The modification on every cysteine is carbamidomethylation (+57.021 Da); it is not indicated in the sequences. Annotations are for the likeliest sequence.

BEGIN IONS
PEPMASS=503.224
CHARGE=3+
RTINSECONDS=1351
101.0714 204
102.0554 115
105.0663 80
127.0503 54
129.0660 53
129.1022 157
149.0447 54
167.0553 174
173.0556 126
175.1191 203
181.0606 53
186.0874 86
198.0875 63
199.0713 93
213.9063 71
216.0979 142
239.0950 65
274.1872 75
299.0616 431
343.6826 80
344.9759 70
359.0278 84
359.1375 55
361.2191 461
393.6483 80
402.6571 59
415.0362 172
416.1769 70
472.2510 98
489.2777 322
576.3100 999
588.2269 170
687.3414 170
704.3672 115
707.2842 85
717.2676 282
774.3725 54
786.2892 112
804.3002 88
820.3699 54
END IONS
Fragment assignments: 175.1191 [y1 +R] | 274.1872 [y2 +V] | 361.2191 [y3 +S] | 489.2777 [y4 +Q] | 576.3100 [y5 +S] | 704.3672 [y6 +Q] | 173.0556 [b2 +GN[Deamidated]] | 416.1769 [b4 +DK] | 588.2269 [b6 +GD] | 717.2676 [b7 +E] | 359.1375 [b7^2+] | 804.3002 [b8 +S] | 402.6571 [b8^2+] | 472.2510 [y4-NH3] | 687.3414 [y6-NH3] | 343.6826 [y6-H2O^2+] | 774.3725 [y7-NH3] | 786.2892 [b8-H2O] | 393.6483 [b8-H2O^2+] | 198.0875 [internal-SQ-H2O] | 216.0979 [internal-SQ] | 101.0714 [imm. Q] | 102.0554 [imm. E]
Possible identities:
- GN[Deamidated]DKGDESQSQSVR 95%
Chemical formula: C57H94N20O28 | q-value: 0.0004 | Source protein: Target of EGR1 protein 1 (Toe1, Q9D2E2) | Observed mass: 1506.650 Da | Order not fixed by the main ion series: G1-N2, D3-K4, G5-D6

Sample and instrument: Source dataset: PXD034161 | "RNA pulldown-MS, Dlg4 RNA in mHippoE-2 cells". The sample was obtained from Mus musculus. The study seeks RNA-binding proteins that prefer m6A-modified RNA, using a biotinylated RNA bait from a known m6A site in the Dlg4 (PSD-95) mRNA 3'-UTR. Lysates of a mouse hippocampal cell line were pulled down with m6A-RNA, unmodified A-RNA or no RNA, and the eluates were compared by proteomics. Sample conditions: strain: mHippoE-2; material: hippocampal cell line lysate; extract: RNA pulldown, streptavidin-agarose, biotin elution. The proteins underwent trypsin digestion. MS/MS acquired on Q Exactive HF.